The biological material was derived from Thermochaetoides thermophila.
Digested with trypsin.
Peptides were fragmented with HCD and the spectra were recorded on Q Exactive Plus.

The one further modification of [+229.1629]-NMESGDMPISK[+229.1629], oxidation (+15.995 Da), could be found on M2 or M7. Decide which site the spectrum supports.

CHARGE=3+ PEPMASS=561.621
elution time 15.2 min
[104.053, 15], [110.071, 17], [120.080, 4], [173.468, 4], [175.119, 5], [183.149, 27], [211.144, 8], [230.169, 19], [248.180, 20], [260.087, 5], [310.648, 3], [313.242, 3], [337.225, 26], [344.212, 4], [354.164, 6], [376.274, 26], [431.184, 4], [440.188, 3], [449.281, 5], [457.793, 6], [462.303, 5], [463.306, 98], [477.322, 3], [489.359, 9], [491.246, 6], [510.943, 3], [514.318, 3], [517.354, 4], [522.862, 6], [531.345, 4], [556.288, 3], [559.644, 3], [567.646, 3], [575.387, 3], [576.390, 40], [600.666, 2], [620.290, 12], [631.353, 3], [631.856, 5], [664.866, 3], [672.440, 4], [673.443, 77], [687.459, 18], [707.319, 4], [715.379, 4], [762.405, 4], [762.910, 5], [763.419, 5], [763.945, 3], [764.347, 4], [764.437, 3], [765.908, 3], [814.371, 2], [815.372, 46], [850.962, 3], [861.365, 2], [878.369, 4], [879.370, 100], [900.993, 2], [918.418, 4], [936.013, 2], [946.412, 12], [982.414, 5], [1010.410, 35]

There is a fit between b2 at 491.246, b3 at 620.290 and b6 at 879.370 and M2, and none between b2 at 491.246, b3 at 620.290 and b6 at 879.370 and M7. The modified residue is M2: [+229.1629]-NM[+15.9949]ESGDMPISK[+229.1629].

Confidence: 99%
Peaks accounted for: [(104.053, "M immonium"), (183.149, "internal PI-28"), (211.144, "internal PI"), (230.169, "tag ion"), (260.087, "internal SGD"), (337.225, "y4(2+)"), (344.212, "b1"), (376.274, "y1"), (463.306, "y2"), (491.246, "b2"), (556.288, "b3-64"), (576.390, "y3"), (620.290, "b3"), (673.443, "y4"), (707.319, "b4"), (764.347, "b5"), (815.372, "b6-64"), (861.365, "b6-18"), (879.370, "b6"), (946.412, "b7-64"), (982.414, "a7"), (1010.410, "b7")]